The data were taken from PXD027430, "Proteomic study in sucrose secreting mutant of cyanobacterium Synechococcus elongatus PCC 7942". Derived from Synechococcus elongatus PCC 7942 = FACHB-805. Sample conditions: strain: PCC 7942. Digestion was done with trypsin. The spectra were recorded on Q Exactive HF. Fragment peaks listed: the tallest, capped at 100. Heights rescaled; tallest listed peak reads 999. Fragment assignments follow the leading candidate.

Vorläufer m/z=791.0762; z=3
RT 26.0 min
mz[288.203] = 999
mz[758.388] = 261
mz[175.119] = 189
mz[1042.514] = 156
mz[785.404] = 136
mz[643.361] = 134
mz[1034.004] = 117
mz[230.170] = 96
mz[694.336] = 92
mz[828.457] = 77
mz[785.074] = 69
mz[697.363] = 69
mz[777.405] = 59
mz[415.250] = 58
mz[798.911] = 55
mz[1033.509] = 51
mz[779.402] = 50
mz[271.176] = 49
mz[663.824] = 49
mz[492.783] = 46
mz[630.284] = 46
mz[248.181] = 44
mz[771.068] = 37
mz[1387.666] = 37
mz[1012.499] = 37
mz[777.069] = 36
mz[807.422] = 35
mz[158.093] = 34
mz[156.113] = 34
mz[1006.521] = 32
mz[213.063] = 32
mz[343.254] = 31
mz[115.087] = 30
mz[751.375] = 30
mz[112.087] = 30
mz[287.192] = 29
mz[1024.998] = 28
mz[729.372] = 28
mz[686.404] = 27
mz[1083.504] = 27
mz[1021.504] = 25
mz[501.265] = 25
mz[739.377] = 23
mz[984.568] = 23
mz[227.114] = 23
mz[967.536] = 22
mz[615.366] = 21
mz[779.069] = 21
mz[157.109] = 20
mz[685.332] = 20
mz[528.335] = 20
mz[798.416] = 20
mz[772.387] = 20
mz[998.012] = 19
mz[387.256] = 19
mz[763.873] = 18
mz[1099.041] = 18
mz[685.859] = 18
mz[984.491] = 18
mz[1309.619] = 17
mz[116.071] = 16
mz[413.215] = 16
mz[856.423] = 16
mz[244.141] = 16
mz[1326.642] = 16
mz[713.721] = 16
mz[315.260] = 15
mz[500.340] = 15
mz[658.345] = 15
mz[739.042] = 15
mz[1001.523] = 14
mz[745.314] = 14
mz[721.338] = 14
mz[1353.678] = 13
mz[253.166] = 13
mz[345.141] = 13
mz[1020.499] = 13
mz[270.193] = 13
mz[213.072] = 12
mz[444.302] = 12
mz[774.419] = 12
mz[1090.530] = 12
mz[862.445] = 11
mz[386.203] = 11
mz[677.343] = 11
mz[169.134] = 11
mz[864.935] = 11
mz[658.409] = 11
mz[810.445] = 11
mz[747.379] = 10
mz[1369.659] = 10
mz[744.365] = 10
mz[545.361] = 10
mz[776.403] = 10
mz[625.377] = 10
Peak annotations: 175.119 (y1 +R), 288.203 (y2 +L), 828.457 (y8), 492.783 (y9++ +R), 685.859 (y13++), 807.422 (y15++ +SR), 864.935 (y16++ +D), 287.192 (b1 +[TMT6plex]-G), 415.250 (b2 +Q), 528.335 (b3 +L), 643.361 (b4 +D), 758.388 (b5 +D), 1001.523 (b7 +SR), 501.265 (b7++), 1387.666 (b11), 694.336 (b11++), 772.387 (b12++ +R), 1042.514 (b18++), 157.109 (y1-H2O), 158.093 (y1-NH3), 270.193 (y2-H2O), 271.176 (y2-NH3), 386.203 (y3-NH3), 810.445 (y8-H2O), 967.536 (y9-NH3), 1353.678 (y13-NH3), 677.343 (y13-NH3++), 798.416 (y15-H2O++), 798.911 (y15-NH3++), 856.423 (y16-NH3++), 984.491 (b7-NH3), 1369.659 (b11-H2O), 685.332 (b11-H2O++), 763.873 (b12-NH3++), 1033.509 (b18-H2O++), 1034.004 (b18-NH3++), 387.256 (a2), 500.340 (a3), 615.366 (a4), 785.074 (precursor-H2O+++), 785.404 (precursor-NH3+++), 244.141 (internal SR), 345.141 (internal TGAD), 112.087 (imm R-NH3), 230.170 (cleaved tag)
Ranking: {"[TMT6plex]-GQLDDSRPSSDRPVTGADLR": 0.99}
Precursor mass error: -1.0 ppm
Matched intensity: 73%
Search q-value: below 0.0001
Observed mass: 2370.207 Da